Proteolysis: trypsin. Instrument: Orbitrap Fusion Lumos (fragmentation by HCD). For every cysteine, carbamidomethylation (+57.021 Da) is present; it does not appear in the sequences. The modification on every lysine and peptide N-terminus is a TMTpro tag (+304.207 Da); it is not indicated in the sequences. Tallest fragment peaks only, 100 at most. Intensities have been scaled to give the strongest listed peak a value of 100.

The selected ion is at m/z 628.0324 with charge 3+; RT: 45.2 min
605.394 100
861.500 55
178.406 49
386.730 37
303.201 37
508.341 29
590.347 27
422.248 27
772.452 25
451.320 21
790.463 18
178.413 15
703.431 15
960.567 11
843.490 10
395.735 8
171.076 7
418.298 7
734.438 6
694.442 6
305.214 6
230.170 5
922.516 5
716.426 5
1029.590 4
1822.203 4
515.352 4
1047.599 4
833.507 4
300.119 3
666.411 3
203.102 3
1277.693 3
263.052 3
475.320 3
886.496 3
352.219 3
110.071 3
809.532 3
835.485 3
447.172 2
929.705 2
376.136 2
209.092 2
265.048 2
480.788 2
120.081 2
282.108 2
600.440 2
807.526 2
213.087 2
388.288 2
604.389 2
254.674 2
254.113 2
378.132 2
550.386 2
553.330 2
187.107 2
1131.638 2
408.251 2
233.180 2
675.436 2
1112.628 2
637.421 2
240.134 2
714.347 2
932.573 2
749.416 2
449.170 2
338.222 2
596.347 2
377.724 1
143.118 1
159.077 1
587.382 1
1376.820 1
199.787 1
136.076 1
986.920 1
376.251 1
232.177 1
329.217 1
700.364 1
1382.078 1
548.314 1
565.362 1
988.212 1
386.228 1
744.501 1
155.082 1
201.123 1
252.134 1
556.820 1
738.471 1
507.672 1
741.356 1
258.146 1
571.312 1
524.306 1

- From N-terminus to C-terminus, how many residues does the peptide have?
  Length: 13 residues.

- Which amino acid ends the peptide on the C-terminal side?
  Lysine, written K.

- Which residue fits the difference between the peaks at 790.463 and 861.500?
  Gap 71.037: alanine (A), residue mass 71.037.

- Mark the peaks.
  451.320 (y1); 508.341 (y2); 254.674 (y2++); 605.394 (y3); 303.201 (y3++); 734.438 (y4); 835.485 (y5); 922.516 (y6); 418.298 (b1); 475.320 (b2); 590.347 (b3); 703.431 (b4); 790.463 (b5); 861.500 (b6); 960.567 (b7); 1047.599 (b8); 1277.693 (b10); 587.382 (y3-H2O); 716.426 (y4-H2O); 772.452 (b5-H2O); 843.490 (b6-H2O); 1029.590 (b8-H2O); 675.436 (a4); 833.507 (a6); 932.573 (a7); 155.082 (internal-PG); 159.077 (internal-SA); 187.107 (internal-VS); 201.123 (internal-IS); 240.134 (internal-SAV-H2O); 258.146 (internal-SAV); 305.214 (whole tag)

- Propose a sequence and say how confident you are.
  {"LGDISAVSTEPGK": "confident"}